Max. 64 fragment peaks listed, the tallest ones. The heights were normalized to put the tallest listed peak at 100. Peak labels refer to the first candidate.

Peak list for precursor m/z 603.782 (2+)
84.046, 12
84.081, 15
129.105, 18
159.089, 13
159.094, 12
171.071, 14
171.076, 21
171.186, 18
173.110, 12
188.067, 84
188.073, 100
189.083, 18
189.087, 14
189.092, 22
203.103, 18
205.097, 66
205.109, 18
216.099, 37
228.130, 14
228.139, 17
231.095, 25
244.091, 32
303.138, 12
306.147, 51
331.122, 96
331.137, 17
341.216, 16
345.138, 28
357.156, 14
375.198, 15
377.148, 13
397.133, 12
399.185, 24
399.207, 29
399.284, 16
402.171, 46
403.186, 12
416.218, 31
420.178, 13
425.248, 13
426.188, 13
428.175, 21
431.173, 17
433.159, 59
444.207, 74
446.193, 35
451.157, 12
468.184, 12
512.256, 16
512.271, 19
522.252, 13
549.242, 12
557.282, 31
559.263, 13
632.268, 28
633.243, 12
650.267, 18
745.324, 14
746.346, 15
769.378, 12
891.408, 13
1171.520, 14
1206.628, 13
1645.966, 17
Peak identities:
205.097  y1
306.147  y2
420.178  y3
650.267  y5
331.122  b3
444.207  b4
557.282  b5
402.171  y3-H2O
632.268  y5-H2O
633.243  y5-NH3
746.346  y6-NH3
426.188  b4-H2O
769.378  b7-H2O
189.087  a2
341.216  NLL internal
345.138  TEN internal
159.094  immonium W
First choice: SENLLTENTW
Assignment confidence: 99%
Could also be: none
Modifications: none; Bond coverage: 6 of 9; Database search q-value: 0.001; Protein: Thioredoxin domain-containing protein 11 (TXNDC11, Q6PKC3); Location: 911-920; Protein's organism: Homo sapiens; Precursor neutral mass: 1205.549 Da; Stretches of unproven order: S1-N3, T6-E7

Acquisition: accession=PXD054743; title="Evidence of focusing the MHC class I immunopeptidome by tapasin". Origin (species): Homo sapiens. Non-denaturing cell lysis, MHC class I immunoaffinity purification with pan-HLA class I antibody W6/32, acid elution of peptides, fractionation into 9 peptide pools per line; DDA on a SCIEX TripleTOF 5600+. Sample details: strain: LCL 721.220; material: B-lymphoblast cell line; genotype: HLA-B*44:02 with tapasin; extract: MHC class I immunoaffinity purified peptides, acid eluted; fraction: 2. Digestion enzyme: none used. Mass spectrometer: TripleTOF 5600.